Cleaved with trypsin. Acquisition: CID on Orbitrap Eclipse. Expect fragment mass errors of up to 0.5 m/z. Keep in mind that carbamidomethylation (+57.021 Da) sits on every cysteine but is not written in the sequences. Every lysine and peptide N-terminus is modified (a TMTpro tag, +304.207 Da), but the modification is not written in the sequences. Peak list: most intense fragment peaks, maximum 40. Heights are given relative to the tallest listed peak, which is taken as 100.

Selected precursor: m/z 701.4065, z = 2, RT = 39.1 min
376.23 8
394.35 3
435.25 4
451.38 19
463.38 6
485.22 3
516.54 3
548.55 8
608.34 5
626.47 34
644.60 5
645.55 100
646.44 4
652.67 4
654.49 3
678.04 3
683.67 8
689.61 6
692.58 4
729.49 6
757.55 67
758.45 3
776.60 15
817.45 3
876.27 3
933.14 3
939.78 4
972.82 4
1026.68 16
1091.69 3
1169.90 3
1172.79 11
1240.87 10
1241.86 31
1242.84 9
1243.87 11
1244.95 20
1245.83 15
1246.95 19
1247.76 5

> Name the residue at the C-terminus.
Lysine, written K.

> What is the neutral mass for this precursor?
Mass (neutral) 1400.798 Da, computed as (m/z − 1.00728) × 2.

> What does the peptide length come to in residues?
A total of 7 residues.

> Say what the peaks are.
- y1 +K, 451.38
- y2 +P, 548.55
- y3 +P, 645.55
- y4 +M, 776.60
- y5 +Y, 939.78
- y6 +S, 1026.68
- b1 +A, 376.23
- b2 +S, 463.38
- b3 +Y, 626.47
- b4 +M, 757.55
- b3-H2O, 608.34
- a4, 729.49
- precursor-H2O^2, 692.58
- y3 13C, 646.44
- b4 13C, 758.45

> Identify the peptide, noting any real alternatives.
ASYMPPK, probability 0.99

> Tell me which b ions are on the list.
b1, b2, b3 and b4.

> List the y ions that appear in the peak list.
y1, y2, y3, y4, y5 and y6.

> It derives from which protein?
Mitochondrial enolase superfamily member 1 (ENOSF1, Q7L5Y1), residues 404 to 410.

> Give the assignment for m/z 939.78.
Assignment for m/z 939.78: y5, i.e. the last 5 residues (YMPPK), charge 1+.